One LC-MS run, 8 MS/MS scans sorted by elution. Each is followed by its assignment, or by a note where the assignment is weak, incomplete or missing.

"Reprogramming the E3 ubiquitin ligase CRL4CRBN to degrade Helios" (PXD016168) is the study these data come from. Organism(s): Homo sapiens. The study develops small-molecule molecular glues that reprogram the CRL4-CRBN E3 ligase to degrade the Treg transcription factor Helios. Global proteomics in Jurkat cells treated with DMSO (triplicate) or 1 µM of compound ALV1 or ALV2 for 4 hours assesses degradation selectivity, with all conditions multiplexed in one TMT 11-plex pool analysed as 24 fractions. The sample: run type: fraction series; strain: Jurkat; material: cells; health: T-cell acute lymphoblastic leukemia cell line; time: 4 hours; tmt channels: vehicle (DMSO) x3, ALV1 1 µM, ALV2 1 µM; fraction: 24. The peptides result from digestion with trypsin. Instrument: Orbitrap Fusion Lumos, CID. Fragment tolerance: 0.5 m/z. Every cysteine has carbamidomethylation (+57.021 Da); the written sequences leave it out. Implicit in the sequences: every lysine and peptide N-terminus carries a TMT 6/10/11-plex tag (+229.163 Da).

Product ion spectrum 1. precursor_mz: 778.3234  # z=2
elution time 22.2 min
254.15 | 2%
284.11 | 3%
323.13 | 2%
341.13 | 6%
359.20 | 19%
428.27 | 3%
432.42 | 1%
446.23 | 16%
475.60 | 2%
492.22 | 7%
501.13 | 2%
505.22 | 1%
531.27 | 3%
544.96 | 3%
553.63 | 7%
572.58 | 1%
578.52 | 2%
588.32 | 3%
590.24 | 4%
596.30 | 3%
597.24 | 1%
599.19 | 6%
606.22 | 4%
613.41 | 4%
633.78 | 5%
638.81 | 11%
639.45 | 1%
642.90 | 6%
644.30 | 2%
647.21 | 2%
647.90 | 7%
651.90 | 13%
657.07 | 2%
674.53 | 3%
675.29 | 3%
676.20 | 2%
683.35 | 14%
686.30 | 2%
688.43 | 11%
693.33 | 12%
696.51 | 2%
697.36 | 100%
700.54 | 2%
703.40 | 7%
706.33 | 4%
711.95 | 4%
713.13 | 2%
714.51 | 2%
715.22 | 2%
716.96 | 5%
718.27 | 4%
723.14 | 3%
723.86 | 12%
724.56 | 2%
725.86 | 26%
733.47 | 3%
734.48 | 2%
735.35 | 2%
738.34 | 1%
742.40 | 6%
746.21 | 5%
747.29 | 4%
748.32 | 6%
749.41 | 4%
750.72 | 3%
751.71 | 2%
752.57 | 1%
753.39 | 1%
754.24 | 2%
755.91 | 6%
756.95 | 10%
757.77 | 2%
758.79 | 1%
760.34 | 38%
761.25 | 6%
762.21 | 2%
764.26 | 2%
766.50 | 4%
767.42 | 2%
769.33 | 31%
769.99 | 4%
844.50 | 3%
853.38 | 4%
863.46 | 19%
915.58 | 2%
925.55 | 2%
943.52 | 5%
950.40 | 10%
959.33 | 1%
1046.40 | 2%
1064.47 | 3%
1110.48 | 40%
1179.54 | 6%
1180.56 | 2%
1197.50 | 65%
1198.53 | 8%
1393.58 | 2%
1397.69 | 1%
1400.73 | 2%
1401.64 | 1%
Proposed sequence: M(ox)DPNCSCSPVGS
Match probability: 99%
Modifications: oxidation on M1 | Share of listed intensity explained: 37% | Bond coverage: 7 of 11 | Peptide ends: one end was not made by the enzyme
Assigned peaks: 359.20 [y4] | 446.23 [y5] | 606.22 [y6] | 693.33 [y7] | 853.38 [y8] | 1064.47 [y10] | 492.22 [b2] | 703.40 [b4] | 863.46 [b5] | 950.40 [b6] | 1110.48 [b7] | 1197.50 [b8] | 1393.58 [b10] | 341.13 [y4-H2O] | 428.27 [y5-H2O] | 588.32 [y6-H2O] | 769.33 [parent-H2O²⁺] | 1198.53 [b8 M+1]

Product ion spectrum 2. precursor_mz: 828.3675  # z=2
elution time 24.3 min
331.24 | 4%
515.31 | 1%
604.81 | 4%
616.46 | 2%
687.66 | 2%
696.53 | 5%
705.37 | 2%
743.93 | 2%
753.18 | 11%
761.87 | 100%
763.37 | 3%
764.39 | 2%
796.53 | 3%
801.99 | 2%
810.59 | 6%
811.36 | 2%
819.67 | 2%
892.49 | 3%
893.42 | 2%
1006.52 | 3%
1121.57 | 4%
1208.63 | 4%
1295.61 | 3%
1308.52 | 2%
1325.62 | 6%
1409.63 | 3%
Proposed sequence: TPSTM(ox)ENDSSNLD
Match probability: 99%
Modifications: oxidation on M5 | Share of listed intensity explained: 21% | Bond coverage: 10 of 12 | Peptide ends: one end was not made by the enzyme
Assigned peaks: 1325.62 [y12] | 331.24 [b1] | 515.31 [b3] | 616.46 [b4] | 763.37 [b5] | 892.49 [b6] | 1006.52 [b7] | 1121.57 [b8] | 1208.63 [b9] | 1295.61 [b10] | 1409.63 [b11] | 1308.52 [y12-NH3]

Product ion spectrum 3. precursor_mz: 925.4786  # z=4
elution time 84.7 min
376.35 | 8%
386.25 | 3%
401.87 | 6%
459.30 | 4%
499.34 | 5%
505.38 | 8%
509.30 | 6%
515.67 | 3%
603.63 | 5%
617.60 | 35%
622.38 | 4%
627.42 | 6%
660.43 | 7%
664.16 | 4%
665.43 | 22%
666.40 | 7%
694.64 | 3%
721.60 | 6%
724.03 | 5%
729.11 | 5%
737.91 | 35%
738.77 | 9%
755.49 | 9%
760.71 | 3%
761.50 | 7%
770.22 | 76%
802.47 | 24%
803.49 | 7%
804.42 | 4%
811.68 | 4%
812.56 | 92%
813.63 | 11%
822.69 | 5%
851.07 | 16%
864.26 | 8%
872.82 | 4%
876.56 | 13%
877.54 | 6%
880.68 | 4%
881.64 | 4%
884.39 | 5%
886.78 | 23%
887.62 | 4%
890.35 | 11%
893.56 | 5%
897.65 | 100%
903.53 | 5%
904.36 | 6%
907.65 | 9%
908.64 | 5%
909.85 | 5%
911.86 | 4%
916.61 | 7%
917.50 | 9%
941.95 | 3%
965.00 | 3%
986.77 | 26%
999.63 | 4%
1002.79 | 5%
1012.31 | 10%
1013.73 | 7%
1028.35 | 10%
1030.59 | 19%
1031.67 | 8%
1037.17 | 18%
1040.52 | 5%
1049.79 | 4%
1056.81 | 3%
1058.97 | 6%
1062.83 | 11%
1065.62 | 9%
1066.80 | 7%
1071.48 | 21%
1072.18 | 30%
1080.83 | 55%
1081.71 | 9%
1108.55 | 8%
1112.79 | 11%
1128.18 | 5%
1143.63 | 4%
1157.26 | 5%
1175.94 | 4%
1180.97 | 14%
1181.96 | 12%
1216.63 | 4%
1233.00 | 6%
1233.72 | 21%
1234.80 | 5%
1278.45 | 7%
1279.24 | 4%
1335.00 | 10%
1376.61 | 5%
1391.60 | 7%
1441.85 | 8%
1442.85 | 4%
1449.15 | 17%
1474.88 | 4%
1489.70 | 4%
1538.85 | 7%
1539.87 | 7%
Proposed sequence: STLESEKPGSPEAAETSPPSNIIDHCEK as its M+1 isotope
Match probability: 98%
Modifications: only the fixed ones | Share of listed intensity explained: 49% | Bond coverage: 17 of 27
Assigned peaks: 376.35 [y1] | 505.38 [y2] | 665.43 [y3] | 802.47 [y4] | 917.50 [y5] | 459.30 [y5²⁺] | 1030.59 [y6] | 1143.63 [y7] | 1441.85 [y10] | 1538.85 [y11] | 770.22 [y11²⁺] | 864.26 [y13²⁺] | 999.63 [y16²⁺] | 1112.79 [y18²⁺] | 660.43 [b4] | 876.56 [b6] | 1233.72 [b7] | 617.60 [b7²⁺] | 1474.88 [b10] | 737.91 [b10²⁺] | 851.07 [b12²⁺] | 886.78 [b13²⁺] | 986.77 [b15²⁺] | 1037.17 [b16²⁺] | 1080.83 [b17²⁺] | 1335.00 [b22²⁺] | 1449.15 [b24²⁺] | 1065.62 [b26³⁺] | 1108.55 [b27³⁺] | 1028.35 [b16-H2O²⁺] | 666.40 [y3 M+1] | 803.49 [y4 M+1] | 877.54 [b6 M+1] | 1031.67 [y6 M+1] | 1234.80 [b7 M+1] | 1442.85 [y10 M+1] | 1539.87 [y11 M+1]

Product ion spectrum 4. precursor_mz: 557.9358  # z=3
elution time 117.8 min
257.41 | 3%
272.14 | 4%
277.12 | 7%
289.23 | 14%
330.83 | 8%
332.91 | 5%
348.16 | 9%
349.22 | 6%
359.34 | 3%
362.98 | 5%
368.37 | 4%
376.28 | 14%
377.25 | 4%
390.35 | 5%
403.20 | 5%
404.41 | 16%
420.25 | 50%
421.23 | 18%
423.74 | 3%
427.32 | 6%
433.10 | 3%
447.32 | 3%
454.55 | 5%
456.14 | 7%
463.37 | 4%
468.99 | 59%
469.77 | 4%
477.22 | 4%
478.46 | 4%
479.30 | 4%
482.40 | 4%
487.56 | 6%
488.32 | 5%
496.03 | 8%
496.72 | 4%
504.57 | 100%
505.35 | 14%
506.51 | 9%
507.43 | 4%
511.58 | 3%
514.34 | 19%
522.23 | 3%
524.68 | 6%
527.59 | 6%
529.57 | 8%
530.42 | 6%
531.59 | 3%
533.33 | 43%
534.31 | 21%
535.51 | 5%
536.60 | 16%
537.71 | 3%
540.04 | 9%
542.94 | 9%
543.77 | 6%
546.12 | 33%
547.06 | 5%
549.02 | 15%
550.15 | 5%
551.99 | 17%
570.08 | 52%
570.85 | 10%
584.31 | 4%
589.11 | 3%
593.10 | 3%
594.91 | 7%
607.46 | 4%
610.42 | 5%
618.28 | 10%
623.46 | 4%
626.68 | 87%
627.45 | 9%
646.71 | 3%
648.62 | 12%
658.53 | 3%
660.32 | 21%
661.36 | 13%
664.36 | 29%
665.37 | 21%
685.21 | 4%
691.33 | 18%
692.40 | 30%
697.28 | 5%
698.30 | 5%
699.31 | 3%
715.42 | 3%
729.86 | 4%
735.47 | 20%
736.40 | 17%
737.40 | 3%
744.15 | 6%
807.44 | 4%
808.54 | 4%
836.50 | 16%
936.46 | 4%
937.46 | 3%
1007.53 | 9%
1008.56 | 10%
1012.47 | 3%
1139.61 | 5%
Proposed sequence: EGPM(ox)FEAMIMNR as its M+1 isotope
Match probability: 99%
Modifications: oxidation on M4 | Share of listed intensity explained: 48% | Bond coverage: 8 of 11
Assigned peaks: 289.23 [y2] | 420.25 [y3] | 533.33 [y4] | 664.36 [y5] | 735.47 [y6] | 368.37 [y6²⁺] | 359.34 [b1] | 660.32 [b4] | 807.44 [b5] | 404.41 [b5²⁺] | 936.46 [b6] | 468.99 [b6²⁺] | 1007.53 [b7] | 504.57 [b7²⁺] | 570.08 [b8²⁺] | 626.68 [b9²⁺] | 272.14 [y2-NH3] | 403.20 [y3-NH3] | 551.99 [parent-H2O³⁺] | 421.23 [y3 M+1]

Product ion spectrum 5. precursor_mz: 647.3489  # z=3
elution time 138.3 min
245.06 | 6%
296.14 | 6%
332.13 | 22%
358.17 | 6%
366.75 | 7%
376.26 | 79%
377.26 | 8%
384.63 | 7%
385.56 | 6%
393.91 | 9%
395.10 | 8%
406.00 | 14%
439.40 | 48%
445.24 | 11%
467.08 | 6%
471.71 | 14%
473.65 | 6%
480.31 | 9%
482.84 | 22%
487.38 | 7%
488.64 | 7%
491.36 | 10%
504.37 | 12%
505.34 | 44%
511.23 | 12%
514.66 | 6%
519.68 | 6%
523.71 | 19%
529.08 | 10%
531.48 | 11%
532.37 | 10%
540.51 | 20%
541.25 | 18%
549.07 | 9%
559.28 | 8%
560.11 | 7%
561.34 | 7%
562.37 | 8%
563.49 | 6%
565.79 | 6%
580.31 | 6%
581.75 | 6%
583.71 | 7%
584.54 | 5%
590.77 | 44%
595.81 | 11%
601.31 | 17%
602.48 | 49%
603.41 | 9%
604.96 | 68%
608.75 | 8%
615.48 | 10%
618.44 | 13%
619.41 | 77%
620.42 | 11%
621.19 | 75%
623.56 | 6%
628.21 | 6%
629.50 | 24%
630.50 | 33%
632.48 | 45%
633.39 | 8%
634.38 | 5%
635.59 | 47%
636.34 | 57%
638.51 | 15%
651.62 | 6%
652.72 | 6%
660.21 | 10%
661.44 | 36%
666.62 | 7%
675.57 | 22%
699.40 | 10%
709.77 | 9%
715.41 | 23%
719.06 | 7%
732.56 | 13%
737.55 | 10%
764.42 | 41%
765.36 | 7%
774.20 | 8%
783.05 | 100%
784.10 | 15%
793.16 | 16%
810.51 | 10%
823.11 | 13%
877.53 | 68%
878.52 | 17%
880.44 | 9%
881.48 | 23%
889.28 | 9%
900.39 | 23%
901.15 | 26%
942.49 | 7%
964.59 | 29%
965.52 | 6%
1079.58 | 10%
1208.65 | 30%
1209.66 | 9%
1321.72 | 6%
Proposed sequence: EYELLSDELNQ(deam)K
Match probability: 90%
Other possibilities: EYELLSDELN(deam)QK (10%)
Modifications: deamidation on Q11 | Share of listed intensity explained: 44% | Bond coverage: 8 of 11
Assigned peaks for the leading candidate: 376.26 [y1] | 505.34 [y2] | 619.41 [y3] | 732.56 [y4] | 366.75 [y4²⁺] | 764.42 [b4] | 877.53 [b5] | 439.40 [b5²⁺] | 964.59 [b6] | 482.84 [b6²⁺] | 1079.58 [b7] | 540.51 [b7²⁺] | 1208.65 [b8] | 604.96 [b8²⁺] | 1321.72 [b9] | 661.44 [b9²⁺] | 783.05 [b11²⁺] | 487.38 [y2-H2O] | 715.41 [y4-NH3] | 504.37 [b2-H2O] | 531.48 [b7-H2O²⁺] | 595.81 [b8-H2O²⁺] | 377.26 [y1 M+1] | 620.42 [y3 M+1] | 765.36 [b4 M+1] | 878.52 [b5 M+1] | 965.52 [b6 M+1] | 1209.66 [b8 M+1]

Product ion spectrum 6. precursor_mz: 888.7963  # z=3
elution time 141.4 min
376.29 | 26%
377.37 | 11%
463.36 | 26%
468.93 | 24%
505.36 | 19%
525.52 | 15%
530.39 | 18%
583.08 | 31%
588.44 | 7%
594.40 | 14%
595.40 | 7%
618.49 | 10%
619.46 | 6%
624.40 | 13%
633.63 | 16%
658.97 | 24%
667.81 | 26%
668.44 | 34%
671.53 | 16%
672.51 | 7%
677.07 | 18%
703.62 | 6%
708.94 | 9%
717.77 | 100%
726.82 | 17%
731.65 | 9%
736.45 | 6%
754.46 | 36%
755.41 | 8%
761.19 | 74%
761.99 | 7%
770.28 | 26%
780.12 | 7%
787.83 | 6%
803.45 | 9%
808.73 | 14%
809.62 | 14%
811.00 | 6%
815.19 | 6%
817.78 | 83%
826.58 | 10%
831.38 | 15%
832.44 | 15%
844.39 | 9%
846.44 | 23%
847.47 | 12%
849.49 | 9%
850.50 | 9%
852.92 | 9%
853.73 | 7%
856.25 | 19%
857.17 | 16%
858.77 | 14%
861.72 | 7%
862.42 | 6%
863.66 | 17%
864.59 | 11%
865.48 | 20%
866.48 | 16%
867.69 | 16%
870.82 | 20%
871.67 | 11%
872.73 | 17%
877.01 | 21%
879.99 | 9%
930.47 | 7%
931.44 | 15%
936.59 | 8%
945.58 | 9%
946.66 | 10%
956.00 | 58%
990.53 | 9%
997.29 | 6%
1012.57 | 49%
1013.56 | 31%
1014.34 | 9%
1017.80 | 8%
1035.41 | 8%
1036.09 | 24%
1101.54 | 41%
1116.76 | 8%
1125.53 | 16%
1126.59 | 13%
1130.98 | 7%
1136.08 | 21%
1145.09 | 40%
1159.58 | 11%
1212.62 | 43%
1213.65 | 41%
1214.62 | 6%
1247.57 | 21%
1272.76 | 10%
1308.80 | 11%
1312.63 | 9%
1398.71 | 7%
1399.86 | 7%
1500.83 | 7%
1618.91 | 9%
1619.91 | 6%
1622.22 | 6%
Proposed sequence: SLLQHQ(deam)LDTSVSIEECMSK
Match probability: 25%
Other possibilities: SLLQ(deam)HQLDTSVSIEECMSK (15%); SLLQHQLDTSVSIEECMSK as its M+1 isotope (10%)
Assigned peaks for the leading candidate: 376.29 [y1] | 463.36 [y2] | 594.40 [y3] | 754.46 [y4] | 1012.57 [y6] | 1125.53 [y7] | 1212.62 [y8] | 1398.71 [y10] | 671.53 [b4] | 726.82 [b11²⁺] | 956.00 [b15²⁺] | 1036.09 [b16²⁺] | 1101.54 [b17²⁺] | 1145.09 [b18²⁺] | 736.45 [y4-H2O] | 865.48 [y5-H2O] | 668.44 [b10-H2O²⁺] | 1136.08 [b18-H2O²⁺] | 595.40 [y3 M+1] | 672.51 [b4 M+1] | 755.41 [y4 M+1] | 1013.56 [y6 M+1] | 1126.59 [y7 M+1] | 1213.65 [y8 M+1] | 1399.86 [y10 M+1]

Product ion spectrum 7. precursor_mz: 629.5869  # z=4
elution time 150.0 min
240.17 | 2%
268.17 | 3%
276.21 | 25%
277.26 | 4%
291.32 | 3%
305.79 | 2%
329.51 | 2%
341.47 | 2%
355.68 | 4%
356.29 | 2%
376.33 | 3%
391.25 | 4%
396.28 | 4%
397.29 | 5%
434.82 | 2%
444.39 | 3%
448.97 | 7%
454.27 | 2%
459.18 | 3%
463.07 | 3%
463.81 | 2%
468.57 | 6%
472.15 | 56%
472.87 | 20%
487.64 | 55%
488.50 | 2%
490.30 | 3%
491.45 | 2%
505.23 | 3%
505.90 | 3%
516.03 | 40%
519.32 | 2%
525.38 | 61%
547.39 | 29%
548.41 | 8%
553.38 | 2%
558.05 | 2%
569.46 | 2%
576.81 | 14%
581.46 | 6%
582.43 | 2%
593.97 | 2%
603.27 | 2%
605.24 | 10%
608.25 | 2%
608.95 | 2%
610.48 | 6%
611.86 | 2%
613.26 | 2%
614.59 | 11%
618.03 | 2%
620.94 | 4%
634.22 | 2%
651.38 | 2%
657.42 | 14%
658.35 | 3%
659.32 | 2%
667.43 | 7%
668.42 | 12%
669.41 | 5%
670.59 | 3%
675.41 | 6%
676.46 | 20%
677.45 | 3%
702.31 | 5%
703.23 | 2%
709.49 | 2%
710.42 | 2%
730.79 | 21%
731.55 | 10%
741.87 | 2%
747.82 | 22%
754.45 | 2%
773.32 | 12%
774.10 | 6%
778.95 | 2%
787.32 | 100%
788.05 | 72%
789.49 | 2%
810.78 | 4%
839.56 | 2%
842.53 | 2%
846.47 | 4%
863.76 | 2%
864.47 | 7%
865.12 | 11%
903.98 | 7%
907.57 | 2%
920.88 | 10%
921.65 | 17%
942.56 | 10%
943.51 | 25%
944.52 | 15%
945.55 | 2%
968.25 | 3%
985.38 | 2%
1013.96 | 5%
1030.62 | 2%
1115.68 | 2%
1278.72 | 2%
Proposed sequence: TLHEWLQQ(deam)HGIPGLQGVDTR
Match probability: 40%
Other possibilities: TLHEWLQQHGIPGLQ(deam)GVDTR (35%); TLHEWLQ(deam)QHGIPGLQGVDTR (20%)
Assigned peaks for the leading candidate: 276.21 [y2] | 391.25 [y3] | 490.30 [y4] | 547.39 [y5] | 675.41 [y6] | 942.56 [y9] | 968.25 [y17²⁺] | 444.39 [b2] | 581.46 [b3] | 710.42 [b4] | 730.79 [b10²⁺] | 487.64 [b10³⁺] | 787.32 [b11²⁺] | 525.38 [b11³⁺] | 864.47 [b13²⁺] | 576.81 [b13³⁺] | 920.88 [b14²⁺] | 614.59 [b14³⁺] | 676.46 [b16³⁺] | 747.82 [b18³⁺] | 472.15 [y9²⁺ or y4-H2O] | 657.42 [y6-H2O or b15³⁺] | 548.41 [y5 M+1] | 582.43 [b3 M+1]

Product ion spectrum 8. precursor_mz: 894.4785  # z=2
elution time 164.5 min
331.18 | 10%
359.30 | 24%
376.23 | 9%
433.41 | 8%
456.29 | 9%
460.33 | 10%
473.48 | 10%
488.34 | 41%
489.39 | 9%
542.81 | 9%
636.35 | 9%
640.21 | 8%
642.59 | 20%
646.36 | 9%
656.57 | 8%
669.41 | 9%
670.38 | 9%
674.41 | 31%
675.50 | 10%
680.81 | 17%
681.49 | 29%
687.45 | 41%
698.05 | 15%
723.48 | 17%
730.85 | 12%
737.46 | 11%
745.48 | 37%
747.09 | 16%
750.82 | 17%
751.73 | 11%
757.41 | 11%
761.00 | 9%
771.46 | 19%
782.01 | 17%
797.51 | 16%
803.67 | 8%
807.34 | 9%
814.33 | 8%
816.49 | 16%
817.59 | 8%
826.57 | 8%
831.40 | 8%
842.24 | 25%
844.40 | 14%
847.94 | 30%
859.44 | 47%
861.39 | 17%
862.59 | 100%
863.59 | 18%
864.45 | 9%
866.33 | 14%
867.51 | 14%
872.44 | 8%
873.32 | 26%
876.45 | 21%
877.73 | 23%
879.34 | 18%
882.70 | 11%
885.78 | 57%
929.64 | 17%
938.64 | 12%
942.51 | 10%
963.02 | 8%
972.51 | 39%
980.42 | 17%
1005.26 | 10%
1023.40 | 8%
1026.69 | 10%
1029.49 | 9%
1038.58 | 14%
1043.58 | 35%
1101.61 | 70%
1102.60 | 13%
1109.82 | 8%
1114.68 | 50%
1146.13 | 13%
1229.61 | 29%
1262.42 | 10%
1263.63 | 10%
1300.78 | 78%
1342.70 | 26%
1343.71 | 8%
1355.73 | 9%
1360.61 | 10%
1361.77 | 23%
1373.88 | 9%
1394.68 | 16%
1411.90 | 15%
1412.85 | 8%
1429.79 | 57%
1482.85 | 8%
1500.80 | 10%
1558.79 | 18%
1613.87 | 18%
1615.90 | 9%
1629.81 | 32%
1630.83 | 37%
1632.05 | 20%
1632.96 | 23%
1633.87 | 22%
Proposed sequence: EQ(deam)WANLEQLSAIR
Match probability: 98%
Modifications: deamidation on Q2 | Share of listed intensity explained: 44% | Bond coverage: 11 of 12
Assigned peaks: 687.45 [y6] | 816.49 [y7] | 929.64 [y8] | 1043.58 [y9] | 1114.68 [y10] | 1300.78 [y11] | 1429.79 [y12] | 488.34 [b2] | 674.41 [b3] | 745.48 [b4] | 859.44 [b5] | 972.51 [b6] | 1101.61 [b7] | 1229.61 [b8] | 1342.70 [b9] | 1500.80 [b11] | 1613.87 [b12] | 669.41 [y6-H2O] | 656.57 [b3-H2O] | 1482.85 [b11-H2O] | 331.18 [a1] | 460.33 [a2] | 646.36 [a3] | 831.40 [a5] | 359.30 [y3 or b1] | 885.78 [parent-H2O²⁺] | 489.39 [b2 M+1] | 675.50 [b3 M+1] | 817.59 [y7 M+1] | 1102.60 [b7 M+1] | 1343.71 [b9 M+1]